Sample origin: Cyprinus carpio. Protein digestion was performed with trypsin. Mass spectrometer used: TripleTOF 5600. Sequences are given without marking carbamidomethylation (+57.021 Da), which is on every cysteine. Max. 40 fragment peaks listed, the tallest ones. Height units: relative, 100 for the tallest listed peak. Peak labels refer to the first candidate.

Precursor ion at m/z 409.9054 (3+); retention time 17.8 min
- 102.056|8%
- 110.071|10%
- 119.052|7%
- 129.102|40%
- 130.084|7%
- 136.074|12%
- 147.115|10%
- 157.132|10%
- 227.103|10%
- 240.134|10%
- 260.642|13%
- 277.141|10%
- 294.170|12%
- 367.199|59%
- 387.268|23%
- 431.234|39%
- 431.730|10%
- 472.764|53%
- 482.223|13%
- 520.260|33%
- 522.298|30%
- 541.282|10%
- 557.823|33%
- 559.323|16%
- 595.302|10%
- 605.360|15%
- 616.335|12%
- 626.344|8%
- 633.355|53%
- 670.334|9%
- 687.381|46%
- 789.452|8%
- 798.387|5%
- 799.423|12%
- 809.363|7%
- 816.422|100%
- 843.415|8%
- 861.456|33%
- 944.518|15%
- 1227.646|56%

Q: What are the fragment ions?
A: 102.056 [imm. E] | 157.132 [a2] | 387.268 [y3] | 472.764 [y8^2+] | 522.298 [y9^2+] | 557.823 [y10^2+] | 559.323 [y5] | 687.381 [y6] | 816.422 [y7] | 944.518 [y8]

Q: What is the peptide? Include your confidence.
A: LAVKEQGDLVR, near certain

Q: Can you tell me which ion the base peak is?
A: Ion: y7. m/z: 816.422. Corresponds to the last 7 residues (EQGDLVR), charge 1+.

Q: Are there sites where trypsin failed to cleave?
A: Cleavage was missed after K4, for a total of 1.

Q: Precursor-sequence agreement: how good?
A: The theoretical value, m/z 409.9067, yields a relative error of -3.2 ppm.